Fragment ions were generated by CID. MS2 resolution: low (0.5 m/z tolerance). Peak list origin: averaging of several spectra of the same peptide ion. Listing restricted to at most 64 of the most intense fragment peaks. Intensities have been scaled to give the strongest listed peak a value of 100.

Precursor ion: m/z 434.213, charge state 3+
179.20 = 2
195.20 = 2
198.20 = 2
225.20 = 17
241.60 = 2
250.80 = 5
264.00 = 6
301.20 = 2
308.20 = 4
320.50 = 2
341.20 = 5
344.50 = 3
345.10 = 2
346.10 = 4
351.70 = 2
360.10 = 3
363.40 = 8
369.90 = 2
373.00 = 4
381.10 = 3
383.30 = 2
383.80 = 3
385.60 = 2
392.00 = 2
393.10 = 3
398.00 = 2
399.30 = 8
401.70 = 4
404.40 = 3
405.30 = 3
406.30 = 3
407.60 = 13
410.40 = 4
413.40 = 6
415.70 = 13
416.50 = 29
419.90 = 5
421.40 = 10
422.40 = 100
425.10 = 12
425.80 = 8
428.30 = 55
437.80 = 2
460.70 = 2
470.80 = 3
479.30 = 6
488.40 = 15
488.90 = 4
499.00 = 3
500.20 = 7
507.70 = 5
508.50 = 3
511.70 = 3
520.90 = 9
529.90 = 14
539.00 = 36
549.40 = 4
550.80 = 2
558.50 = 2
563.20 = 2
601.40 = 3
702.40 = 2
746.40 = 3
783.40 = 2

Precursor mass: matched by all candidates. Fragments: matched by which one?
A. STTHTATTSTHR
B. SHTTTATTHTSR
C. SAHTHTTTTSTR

Choice B, SHTTTATTHTSR.

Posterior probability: 0.99
Peak assignments: parent-H2O+++ = 428.30, y10++ = 539.00, b2 = 225.20, y9++ = 488.40, y10-H2O++ = 529.90, y3 = 363.40, y5 = 601.40, y6 = 702.40